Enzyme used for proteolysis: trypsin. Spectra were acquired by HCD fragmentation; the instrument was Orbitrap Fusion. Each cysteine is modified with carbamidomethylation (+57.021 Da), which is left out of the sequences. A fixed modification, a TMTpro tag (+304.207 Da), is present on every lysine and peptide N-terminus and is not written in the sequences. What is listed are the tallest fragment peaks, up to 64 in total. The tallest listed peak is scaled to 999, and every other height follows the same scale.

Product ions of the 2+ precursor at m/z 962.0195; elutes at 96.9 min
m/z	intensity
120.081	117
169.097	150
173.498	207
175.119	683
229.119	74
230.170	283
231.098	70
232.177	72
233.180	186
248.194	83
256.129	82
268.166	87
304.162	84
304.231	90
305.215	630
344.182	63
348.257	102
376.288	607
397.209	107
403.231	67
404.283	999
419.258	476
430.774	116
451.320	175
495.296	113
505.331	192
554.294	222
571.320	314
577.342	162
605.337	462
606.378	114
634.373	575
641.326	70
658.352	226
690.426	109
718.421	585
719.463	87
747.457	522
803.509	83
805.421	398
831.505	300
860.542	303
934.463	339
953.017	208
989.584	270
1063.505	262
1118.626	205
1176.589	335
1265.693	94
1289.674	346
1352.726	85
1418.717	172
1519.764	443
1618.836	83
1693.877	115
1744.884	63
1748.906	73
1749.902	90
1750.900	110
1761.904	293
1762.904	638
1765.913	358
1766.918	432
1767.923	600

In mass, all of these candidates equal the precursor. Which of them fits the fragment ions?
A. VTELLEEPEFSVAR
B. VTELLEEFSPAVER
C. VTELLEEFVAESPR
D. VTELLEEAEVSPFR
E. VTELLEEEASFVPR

Option B.

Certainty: confident
Fragment ions: {"175.119": "y1", "304.162": "y2", "403.231": "y3", "571.320": "y5", "658.352": "y6", "805.421": "y7", "934.463": "y8", "1063.505": "y9", "1176.589": "y10", "1289.674": "y11", "1418.717": "y12", "1519.764": "y13", "404.283": "b1", "505.331": "b2", "634.373": "b3", "747.457": "b4", "860.542": "b5", "989.584": "b6", "1118.626": "b7", "1265.693": "b8", "1352.726": "b9", "554.294": "y5-NH3", "641.326": "y6-NH3", "376.288": "a1", "606.378": "a3", "719.463": "a4", "953.017": "p-H2O++", "169.097": "PA internal", "229.119": "VE internal", "231.098": "TE internal", "256.129": "SPA internal", "268.166": "PAV internal", "344.182": "TEL internal", "397.209": "PAVE internal", "120.081": "imm F", "305.215": "intact tag"}